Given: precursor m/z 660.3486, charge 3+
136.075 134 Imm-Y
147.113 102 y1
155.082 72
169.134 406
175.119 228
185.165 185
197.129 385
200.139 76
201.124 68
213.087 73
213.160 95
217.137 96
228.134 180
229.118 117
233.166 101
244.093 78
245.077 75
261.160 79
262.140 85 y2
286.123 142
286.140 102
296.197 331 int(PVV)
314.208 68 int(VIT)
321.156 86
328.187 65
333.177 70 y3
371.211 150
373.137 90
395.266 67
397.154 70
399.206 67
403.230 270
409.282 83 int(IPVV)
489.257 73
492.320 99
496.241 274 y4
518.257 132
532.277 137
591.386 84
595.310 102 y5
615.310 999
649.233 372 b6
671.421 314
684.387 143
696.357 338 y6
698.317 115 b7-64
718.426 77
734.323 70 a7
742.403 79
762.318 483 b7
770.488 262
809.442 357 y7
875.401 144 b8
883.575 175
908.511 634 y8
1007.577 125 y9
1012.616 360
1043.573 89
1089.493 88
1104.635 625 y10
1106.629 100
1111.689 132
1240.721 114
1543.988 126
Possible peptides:
1) SMEPGM[+15.9949]IIPVVITVYADK (confidence 0.65)
2) SM[+15.9949]EPGMIIPVVITVYADK (confidence 0.30)
Precursor neutral mass: 1978.024 Da

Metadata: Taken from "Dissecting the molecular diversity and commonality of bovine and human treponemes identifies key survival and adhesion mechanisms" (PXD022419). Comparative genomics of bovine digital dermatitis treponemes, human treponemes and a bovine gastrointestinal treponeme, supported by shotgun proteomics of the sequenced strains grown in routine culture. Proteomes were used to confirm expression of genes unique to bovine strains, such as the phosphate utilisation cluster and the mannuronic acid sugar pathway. Experimental condition: organism: Treponema phagedenis; material: cell pellet. The protein sample was treated with trypsin for digestion. Spectra were acquired on Q Exactive.